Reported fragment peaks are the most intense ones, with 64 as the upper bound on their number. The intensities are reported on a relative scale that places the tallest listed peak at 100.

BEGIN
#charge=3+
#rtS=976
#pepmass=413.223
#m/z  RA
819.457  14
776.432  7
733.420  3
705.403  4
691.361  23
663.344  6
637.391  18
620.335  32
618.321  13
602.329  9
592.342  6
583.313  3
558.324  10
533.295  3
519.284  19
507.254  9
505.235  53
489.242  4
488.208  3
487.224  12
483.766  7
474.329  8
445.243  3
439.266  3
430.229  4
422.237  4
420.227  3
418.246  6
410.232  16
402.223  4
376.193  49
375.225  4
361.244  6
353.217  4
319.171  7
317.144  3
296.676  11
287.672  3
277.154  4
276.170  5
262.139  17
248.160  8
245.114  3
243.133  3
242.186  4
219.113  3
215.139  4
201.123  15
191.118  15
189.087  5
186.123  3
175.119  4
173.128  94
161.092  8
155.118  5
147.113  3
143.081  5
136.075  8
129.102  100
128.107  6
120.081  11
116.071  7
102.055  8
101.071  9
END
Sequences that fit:
1. AGKYSILEGGSR (prob. 99%)
PTMs: none; Theoretical neutral mass: 1236.6463 Da; Intensity explained: 32%; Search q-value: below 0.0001; Protein: Sulfatase (Amuc_0121, B2ULS2); Residues: 358-369; Taxon: Akkermansia muciniphila; Observed mass: 1236.647 Da
What each peak is: [(101.071, "a2"), (102.055, "E immonium"), (120.081, "b3-H2O++"), (136.075, "Y immonium"), (175.119, "y1"), (319.171, "y3"), (376.193, "y4"), (420.227, "b4"), (487.224, "y5-H2O"), (488.208, "y5-NH3"), (489.242, "b5-H2O"), (505.235, "y5"), (507.254, "b5"), (592.342, "a6"), (602.329, "b6-H2O"), (618.321, "y6"), (620.335, "b6"), (733.420, "b7")]
Looks chimeric with: TVAFKASSALKD [z=3] - b2 201.123, y2 262.139, y3 375.225, y5 533.295, y7 691.361, y8 819.457

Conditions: The sample was sourced from Akkermansia muciniphila ATCC BAA-835. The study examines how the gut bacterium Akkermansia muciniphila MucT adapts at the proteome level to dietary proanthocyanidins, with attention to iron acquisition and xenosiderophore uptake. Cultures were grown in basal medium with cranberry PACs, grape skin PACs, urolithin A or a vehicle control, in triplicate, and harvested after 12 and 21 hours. Experimental condition: strain: MucT (ATCC BAA-835); material: cells; medium: basal medium; treatment: vehicle control; time: 21 h. The enzyme used for digestion was trypsin. Which instrument and fragmentation? Orbitrap Exploris 480 and HCD.